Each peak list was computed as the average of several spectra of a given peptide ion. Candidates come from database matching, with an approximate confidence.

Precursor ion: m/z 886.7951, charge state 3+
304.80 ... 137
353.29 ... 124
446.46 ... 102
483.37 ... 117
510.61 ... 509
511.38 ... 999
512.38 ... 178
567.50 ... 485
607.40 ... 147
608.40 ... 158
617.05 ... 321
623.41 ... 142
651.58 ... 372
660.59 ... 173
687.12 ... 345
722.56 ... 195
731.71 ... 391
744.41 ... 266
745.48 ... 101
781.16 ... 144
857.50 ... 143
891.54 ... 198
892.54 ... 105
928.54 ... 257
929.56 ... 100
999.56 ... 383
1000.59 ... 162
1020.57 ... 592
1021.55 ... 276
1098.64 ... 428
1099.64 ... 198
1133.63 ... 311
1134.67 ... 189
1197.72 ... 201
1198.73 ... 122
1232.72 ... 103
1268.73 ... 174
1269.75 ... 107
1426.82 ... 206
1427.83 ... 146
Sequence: RDAPAPPWELVSAAVVAALHDDVMK (99%)
Chemical formula: C119H188N32O35S
Matched peaks:
304.80 ... 137 "b6++"
353.29 ... 124 "b7++"
446.46 ... 102 "b8++"
483.37 ... 117 "a5"
510.61 ... 509 "?"
511.38 ... 999 "b5"
512.38 ... 178 "b5 13C"
567.50 ... 485 "b10++"
607.40 ... 147 "y5"
608.40 ... 158 "b6"
617.05 ... 321 "b11++"
623.41 ... 142 "?"
651.58 ... 372 "b12-H2O++"
660.59 ... 173 "b12++"
687.12 ... 345 "b13-H2O++"
722.56 ... 195 "b14-H2O++"
731.71 ... 391 "b14++"
744.41 ... 266 "y6"
745.48 ... 101 "y6 13C"
781.16 ... 144 "b15++"
857.50 ... 143 "y7"
891.54 ... 198 "b8"
892.54 ... 105 "b8 13C"
928.54 ... 257 "y8"
929.56 ... 100 "y8 13C"
999.56 ... 383 "y9"
1000.59 ... 162 "y9 13C"
1020.57 ... 592 "b9"
1021.55 ... 276 "b9 13C"
1098.64 ... 428 "y10"
1099.64 ... 198 "y10 13C"
1133.63 ... 311 "b10"
1134.67 ... 189 "b10 13C"
1197.72 ... 201 "y11"
1198.73 ... 122 "y11 13C"
1232.72 ... 103 "b11"
1268.73 ... 174 "y12"
1269.75 ... 107 "y12 13C"
1426.82 ... 206 "y14"
1427.83 ... 146 "y14 13C"

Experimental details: This one is from Zea mays. Fragmentation type: HCD. Expect fragment mass errors of up to 0.5 m/z.